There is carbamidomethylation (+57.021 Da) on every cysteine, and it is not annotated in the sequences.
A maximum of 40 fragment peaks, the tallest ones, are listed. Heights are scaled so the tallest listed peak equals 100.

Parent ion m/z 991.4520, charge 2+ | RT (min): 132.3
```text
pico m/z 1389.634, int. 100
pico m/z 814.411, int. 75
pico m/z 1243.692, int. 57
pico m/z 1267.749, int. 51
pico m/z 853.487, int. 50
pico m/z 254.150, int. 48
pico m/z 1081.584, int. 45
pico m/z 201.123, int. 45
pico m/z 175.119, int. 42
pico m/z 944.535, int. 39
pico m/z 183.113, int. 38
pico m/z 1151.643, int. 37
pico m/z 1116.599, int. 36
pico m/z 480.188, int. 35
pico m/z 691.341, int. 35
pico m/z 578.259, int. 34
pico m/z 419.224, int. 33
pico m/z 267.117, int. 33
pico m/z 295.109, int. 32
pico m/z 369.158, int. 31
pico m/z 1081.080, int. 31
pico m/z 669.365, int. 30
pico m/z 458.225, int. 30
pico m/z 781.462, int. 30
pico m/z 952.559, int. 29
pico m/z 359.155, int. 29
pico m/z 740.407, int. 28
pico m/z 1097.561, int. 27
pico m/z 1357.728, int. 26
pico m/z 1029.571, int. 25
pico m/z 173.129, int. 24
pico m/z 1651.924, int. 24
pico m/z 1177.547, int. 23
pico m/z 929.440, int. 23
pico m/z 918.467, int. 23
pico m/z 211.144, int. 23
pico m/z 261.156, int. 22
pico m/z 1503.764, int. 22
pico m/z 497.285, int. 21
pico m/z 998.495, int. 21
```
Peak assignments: y1 +R at 175.119 | y6 at 814.411 | y7 +N[Deamidated] at 929.440 | y9 +FT at 1177.547 | y11 +PD at 1389.634 | b2 +M[Oxidation]F at 295.109 | b4 +GQ at 480.188 | a2 at 267.117
Sequences that fit:
#1 M[Oxidation]FGQLPDFTN[Deamidated]SYEFLR - probable
Modifications: oxidation on M1 and deamidation on N10
Molecular formula: C91H128N20O28S
Mass error: -1.7 ppm
Explained intensity: 26%
Bond coverage: 7 of 15
Source protein: Uncharacterized protein (Rmet_0079, Q1LSB1)
Residues: 1-16
Observed mass: 1980.889 Da

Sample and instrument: The sample was obtained from Cupriavidus metallidurans CH34. Sample details: medium: Tris-buffered mineral salt medium with sodium gluconate. The peptides come from proteins digested with trypsin. The measurements used Orbitrap Exploris 480 as the mass spectrometer and HCD for fragmentation.